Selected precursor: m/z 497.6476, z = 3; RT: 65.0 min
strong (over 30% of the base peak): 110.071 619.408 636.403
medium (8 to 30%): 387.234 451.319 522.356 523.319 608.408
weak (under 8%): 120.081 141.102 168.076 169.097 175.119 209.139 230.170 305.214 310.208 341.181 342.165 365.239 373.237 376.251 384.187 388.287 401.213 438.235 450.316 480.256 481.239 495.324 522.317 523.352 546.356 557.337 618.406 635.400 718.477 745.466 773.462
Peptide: [+304.2071]-AFLHVPAK[+304.2071], probability 99%
Theoretical neutral mass: 1489.9266 Da
Explained intensity: 89%
Bonds covered: 7 of 7
Source protein: Nidogen-1 (NID1, P14543)
Residues: 971-978
Neutral mass: 1489.921 Da
Order not shown by the fragments: none
Peak assignments: 110.071 is immonium H, 636.403 is b3, 619.408 is y3, 523.319 is b2, 451.319 is y1, 522.356 is y2, 387.234 is b4++, 608.408 is a3, 376.251 is b1, 773.462 is b4, 310.208 is y3++, 745.466 is a4, 141.102 is int. PA-CO, 305.214 is cleaved tag, 120.081 is immonium F, 495.324 is a2, 718.477 is y4, 169.097 is int. PA

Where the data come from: The sample was taken from Homo sapiens. The proteins were cleaved with trypsin. The instrument was Orbitrap Exploris 480, and the fragmentation method was HCD.